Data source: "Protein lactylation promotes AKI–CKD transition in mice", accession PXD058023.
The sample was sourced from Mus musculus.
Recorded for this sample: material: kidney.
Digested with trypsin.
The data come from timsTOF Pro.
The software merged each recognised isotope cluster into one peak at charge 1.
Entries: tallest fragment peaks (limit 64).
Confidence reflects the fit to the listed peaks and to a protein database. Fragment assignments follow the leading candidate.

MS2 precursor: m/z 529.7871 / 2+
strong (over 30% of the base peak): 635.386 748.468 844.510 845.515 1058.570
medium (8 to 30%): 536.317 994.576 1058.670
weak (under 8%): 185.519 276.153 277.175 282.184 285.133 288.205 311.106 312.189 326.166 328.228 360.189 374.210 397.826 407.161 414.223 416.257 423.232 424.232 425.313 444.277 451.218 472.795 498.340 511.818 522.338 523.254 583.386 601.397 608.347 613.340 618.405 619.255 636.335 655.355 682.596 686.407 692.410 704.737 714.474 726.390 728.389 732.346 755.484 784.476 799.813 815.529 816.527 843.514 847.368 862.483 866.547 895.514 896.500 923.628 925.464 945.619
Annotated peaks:
b2 311.106
b3-CH4SO 360.189
y3 423.232
b4 523.254
y4 536.317
a5 608.347
y5 635.386
b5 636.335
y6 748.468
y7 895.514
prec 1058.570
Sequence: YM[+15.9949]IVLFTR
Chance of being right: 99%
Alternative assignments: n/a
Molecular formula: C50H79N11O12S; Error: -3.2 ppm; Matched intensity: 52%; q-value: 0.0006